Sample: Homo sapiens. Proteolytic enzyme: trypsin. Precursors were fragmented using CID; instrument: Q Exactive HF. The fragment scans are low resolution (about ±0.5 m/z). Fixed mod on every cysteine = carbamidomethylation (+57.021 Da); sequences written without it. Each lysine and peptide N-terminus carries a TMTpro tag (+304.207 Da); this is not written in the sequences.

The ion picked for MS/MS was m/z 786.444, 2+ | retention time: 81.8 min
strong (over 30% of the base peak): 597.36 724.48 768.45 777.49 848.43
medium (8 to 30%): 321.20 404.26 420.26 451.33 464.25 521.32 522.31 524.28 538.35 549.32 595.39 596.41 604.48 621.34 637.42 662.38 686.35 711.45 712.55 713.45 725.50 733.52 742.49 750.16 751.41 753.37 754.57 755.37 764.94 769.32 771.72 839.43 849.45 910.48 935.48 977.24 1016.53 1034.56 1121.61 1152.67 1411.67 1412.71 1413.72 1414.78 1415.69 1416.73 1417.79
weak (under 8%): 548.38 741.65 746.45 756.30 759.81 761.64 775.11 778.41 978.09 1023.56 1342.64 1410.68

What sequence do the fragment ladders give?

Precursor (2+) at m/z 786.444: neutral mass 1570.873 Da.

y ions, from the C-terminus, starting at water plus a proton (19.018):
y1 451.33: +432.31 = K(+304.21)
y2 538.35: +87.02 = S
y3 637.42: +99.07 = V
y4 724.48: +87.06 = S
y5 839.43: +114.95 = D
y6 910.48: +71.05 = A
y7 1023.56: +113.08 = L/I
y8 1152.67: +129.11 = E
Between the last y ion and the whole peptide (MH+): 419.21 = D with the terminal +304.21

Reading from the N-terminal end, the b series starts at a proton (1.007):
b1 420.26: +419.25 = D with the terminal +304.21
b2 549.32: +129.06 = E
b3 662.38: +113.06 = L/I
b4 733.52: +71.14 = A
b5 848.43: +114.91 = D
b6 935.48: +87.05 = S
b7 1034.56: +99.08 = V
b8 1121.61: +87.05 = S
Delta mass, final b ion to full peptide (MH+ minus water): 432.26 = K(+304.21)

The matching peptide is DELADSVSK; 1570.870 Da is its calculated mass. The mass differences alone cannot distinguish L from I.

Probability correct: 99%
Identified fragments: 451.33 (y1), 538.35 (y2), 637.42 (y3), 724.48 (y4), 839.43 (y5), 910.48 (y6), 1023.56 (y7), 1152.67 (y8), 420.26 (b1), 549.32 (b2), 662.38 (b3), 733.52 (b4), 848.43 (b5), 935.48 (b6), 1034.56 (b7), 1121.61 (b8), 1016.53 (b7-18), 521.32 (a2 or y2-17), 777.49 (prec-18^2), 725.50 (y4 isotope), 849.45 (b5 isotope)